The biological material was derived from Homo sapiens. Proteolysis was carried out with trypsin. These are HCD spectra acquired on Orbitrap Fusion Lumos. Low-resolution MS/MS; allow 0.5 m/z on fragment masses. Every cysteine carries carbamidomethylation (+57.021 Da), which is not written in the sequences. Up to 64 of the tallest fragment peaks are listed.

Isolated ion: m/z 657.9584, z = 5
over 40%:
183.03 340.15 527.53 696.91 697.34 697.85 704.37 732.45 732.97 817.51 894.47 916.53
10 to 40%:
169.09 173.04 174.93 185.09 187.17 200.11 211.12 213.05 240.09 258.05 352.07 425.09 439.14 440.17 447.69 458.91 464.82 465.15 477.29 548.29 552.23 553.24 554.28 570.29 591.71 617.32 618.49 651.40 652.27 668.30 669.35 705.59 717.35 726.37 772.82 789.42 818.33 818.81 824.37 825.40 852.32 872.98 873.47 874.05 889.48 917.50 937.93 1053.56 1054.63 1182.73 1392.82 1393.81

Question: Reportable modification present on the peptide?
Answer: None to report.

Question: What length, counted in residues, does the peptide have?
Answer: 29 residues in total.

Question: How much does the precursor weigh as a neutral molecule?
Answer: Multiplying (m/z − 1.00728) by 5 gives a neutral mass of 3284.756 Da.

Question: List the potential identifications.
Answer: QAEQLVFPLEKEEPAIAPIEHVLSGWKAR
Probability correct: 99%
Not ruled out: -

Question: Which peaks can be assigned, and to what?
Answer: b2-NH3 (183.03) | b2 (200.11) | y8^2 (458.91) | y9^2 (527.53) | b5-H2O (552.23) | b5-NH3 (553.24) | b5 (570.29) | y5 (617.32) | b6-H2O (651.40) | b6 (669.35) | y12^2 (696.91) | y6 (704.37) | y13^2 (732.45) | y14^2 (789.42) | y7 (817.51) | y7 M+1 (818.33) | y15^2 or y22^3 (824.37) | y16^2 (872.98) | y8 (916.53) | y8 M+1 (917.50) | y17^2 or y25-H2O^3 (937.93) | y9 (1053.56) | y9 M+1 (1054.63) | y10 (1182.73) | y12 (1392.82) | y12 M+1 (1393.81)